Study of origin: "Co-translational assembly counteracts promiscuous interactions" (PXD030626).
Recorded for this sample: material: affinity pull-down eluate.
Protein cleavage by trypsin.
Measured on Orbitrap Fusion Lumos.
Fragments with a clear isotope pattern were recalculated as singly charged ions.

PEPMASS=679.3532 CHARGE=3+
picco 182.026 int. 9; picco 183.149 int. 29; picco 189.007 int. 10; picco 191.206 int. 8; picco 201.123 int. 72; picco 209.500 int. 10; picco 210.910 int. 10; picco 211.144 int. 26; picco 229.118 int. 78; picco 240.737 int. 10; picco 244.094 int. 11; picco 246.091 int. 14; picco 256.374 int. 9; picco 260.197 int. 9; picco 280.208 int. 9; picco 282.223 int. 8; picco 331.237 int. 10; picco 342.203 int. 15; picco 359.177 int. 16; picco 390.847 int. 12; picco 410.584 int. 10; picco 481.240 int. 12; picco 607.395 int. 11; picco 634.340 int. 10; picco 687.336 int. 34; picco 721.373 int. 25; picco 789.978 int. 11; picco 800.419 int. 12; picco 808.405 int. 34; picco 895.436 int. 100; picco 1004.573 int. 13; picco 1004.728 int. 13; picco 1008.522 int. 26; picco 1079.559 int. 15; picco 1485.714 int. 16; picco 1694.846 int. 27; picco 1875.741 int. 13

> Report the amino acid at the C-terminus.
Lysine [K].

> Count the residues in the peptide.
Number of residues: 19.

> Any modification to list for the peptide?
No modification to report.

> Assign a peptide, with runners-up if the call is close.
DLIPIFEEALSSSTDSALK
Estimated probability: 99%

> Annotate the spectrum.
  183.15 internal IP-CO
  201.12 a2
  211.14 internal IP
  229.12 b2
  260.20 y2
  331.24 y3
  342.20 b3
  634.34 y6
  687.34 internal PIFEEA
  721.37 y7
  808.41 y8
  895.44 y9
  1008.52 y10
  1079.56 y11
  1694.85 y16

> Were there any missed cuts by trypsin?
No missed sites.

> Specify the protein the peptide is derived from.
eIF-2-alpha kinase activator GCN1 (GCN1, P33892), residues 1247 to 1265.

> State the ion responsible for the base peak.
The ion y9 accounts for m/z 895.436: the last 9 residues (SSSTDSALK), charge 1+.